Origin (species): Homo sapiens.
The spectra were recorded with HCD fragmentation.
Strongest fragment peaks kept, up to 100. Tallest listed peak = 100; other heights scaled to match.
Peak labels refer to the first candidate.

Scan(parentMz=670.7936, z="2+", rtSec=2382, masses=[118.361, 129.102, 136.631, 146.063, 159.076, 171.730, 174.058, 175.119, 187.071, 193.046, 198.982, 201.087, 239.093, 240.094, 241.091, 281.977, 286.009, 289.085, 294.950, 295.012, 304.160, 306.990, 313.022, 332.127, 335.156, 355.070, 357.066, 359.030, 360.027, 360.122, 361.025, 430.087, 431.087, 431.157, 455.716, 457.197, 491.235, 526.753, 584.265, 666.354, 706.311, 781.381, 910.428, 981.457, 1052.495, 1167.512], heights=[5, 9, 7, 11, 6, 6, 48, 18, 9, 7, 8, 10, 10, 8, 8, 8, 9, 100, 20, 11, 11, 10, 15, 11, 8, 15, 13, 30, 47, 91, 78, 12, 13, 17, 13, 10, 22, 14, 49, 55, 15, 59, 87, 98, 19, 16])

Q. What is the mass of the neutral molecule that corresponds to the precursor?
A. It is 1339.573 Da, since (m/z − 1.00728) × 2 gives that value.

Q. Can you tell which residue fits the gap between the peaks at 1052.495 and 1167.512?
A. Subtraction gives 115.017, which matches the residue mass of aspartate (D) (115.027).

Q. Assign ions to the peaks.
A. {"y1+ +R": 175.119, "y2+ +E": 304.160, "y5+ +YAK": 666.354, "y6+ +D": 781.381, "y7+ +E": 910.428, "y7++": 455.716, "y8+ +A": 981.457, "y8++": 491.235, "y9+ +A": 1052.495, "y9++": 526.753, "y10+ +D": 1167.512, "y10++": 584.265, "b1+ +(ac)-M": 174.058, "b2+ +D": 289.085, "b3+ +A": 360.122, "b4+ +A": 431.157, "a1+": 146.063, "a3+": 332.127, "internal-DA-CO": 159.076, "internal-DA": 187.071, "internal-AE": 201.087}

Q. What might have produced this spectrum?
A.
- (ac)-MDAAEDYAKER (prob. 0.99)

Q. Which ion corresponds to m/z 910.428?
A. The ion y7+ accounts for m/z 910.428: the last 7 residues (EDYAKER), charge 1+.